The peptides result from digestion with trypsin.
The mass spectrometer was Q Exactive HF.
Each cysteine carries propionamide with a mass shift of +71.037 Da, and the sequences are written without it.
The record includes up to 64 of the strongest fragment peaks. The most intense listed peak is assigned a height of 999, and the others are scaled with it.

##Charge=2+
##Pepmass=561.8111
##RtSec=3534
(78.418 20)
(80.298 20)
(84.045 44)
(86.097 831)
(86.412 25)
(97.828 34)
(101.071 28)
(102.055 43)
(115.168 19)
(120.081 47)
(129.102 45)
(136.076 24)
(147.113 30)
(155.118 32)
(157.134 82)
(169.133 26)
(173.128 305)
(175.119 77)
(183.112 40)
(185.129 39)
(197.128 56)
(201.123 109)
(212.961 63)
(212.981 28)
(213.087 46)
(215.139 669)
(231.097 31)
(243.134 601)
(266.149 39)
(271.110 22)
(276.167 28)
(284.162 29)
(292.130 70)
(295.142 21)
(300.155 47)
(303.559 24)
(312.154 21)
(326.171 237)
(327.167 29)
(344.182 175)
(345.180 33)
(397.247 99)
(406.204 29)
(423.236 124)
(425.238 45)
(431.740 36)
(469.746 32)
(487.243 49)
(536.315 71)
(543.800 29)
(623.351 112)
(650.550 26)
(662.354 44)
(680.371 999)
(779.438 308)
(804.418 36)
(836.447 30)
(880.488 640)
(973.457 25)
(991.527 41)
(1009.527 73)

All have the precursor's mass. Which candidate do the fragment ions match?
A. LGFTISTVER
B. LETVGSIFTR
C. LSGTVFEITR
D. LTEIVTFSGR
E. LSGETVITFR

The answer is LETVGSIFTR, option B. The b and y ions that match come to 2 for A, 11 for B, 4 for C, 5 for D and 5 for E.

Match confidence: confident, 99%
Peak annotations:
mz,ion
175.12,y1
276.17,y2
423.24,y3
536.32,y4
623.35,y5
680.37,y6
779.44,y7
880.49,y8
1009.53,y9
243.13,b2
344.18,b3
406.20,y3-NH3
662.35,y6-H2O
431.74,y8-H2O²⁺
991.53,y9-H2O
326.17,b3-H2O
425.24,b4-H2O
215.14,a2
173.13,internal TV-CO
183.11,internal TV-H2O
201.12,internal TV
213.09,internal ET-H2O
231.10,internal ET
84.05,imm E-H2O
86.10,imm L/I
102.06,imm E
120.08,imm F